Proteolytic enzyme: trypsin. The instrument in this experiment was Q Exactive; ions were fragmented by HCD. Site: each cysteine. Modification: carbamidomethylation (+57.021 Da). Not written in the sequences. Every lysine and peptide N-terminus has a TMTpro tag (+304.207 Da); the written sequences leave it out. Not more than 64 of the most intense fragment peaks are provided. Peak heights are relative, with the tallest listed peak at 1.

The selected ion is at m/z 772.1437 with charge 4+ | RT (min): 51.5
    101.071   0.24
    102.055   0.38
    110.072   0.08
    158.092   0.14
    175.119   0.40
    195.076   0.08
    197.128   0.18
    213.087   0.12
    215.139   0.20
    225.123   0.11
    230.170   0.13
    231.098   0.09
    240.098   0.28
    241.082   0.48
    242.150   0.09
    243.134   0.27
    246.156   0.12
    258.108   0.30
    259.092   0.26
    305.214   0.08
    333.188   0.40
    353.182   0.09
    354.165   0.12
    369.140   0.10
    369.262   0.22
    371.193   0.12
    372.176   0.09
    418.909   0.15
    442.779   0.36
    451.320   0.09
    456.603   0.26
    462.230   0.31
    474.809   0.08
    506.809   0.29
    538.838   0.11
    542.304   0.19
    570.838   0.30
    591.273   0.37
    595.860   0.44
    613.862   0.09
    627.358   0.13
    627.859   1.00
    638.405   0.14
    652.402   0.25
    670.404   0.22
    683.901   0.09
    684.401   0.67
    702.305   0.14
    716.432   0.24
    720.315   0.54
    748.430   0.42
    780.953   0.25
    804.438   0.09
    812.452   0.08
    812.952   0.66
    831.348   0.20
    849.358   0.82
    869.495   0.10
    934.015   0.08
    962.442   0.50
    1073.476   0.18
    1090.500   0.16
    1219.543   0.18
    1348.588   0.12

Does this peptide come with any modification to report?
Yes, the following: oxidation on M2.

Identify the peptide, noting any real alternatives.
#1 KM(ox)QQNIQELEEQLEEEESAR | 99%

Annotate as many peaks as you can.
y1 at 175.119, y2 at 246.156, y3 at 333.188, y4 at 462.230, y5 at 591.273, y6 at 720.315, y7 at 849.358, y8 at 962.442, y9 at 1090.500, y10 at 1219.543, y11 at 1348.588, b1 2+ at 369.262, b2 2+ at 442.779, b3 2+ at 506.809, b4 2+ at 570.838, b5 2+ at 627.859, b6 2+ at 684.401, b7 2+ at 748.430, b8 2+ at 812.952, b9 2+ at 869.495, b10 2+ at 934.015, y1-NH3 at 158.092, y6-H2O at 702.305, y7-H2O at 831.348, y9-NH3 at 1073.476, b8-NH3 2+ at 804.438, int(EL-CO) at 215.139, int(EL-H2O) at 225.123, int(EE-CO) at 231.098, int(QE-H2O) at 240.098, int(EE-H2O) at 241.082, int(IQ) at 242.150, int(EL) at 243.134, int(QE) at 258.108, int(EE) at 259.092, int(IQE-H2O) at 353.182, int(ELE-H2O) at 354.165, int(IQE) at 371.193, int(ELE) at 372.176, Q immonium at 101.071, E immonium at 102.055, cleaved tag at 305.214

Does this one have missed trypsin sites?
Missed sites: 1, after K1.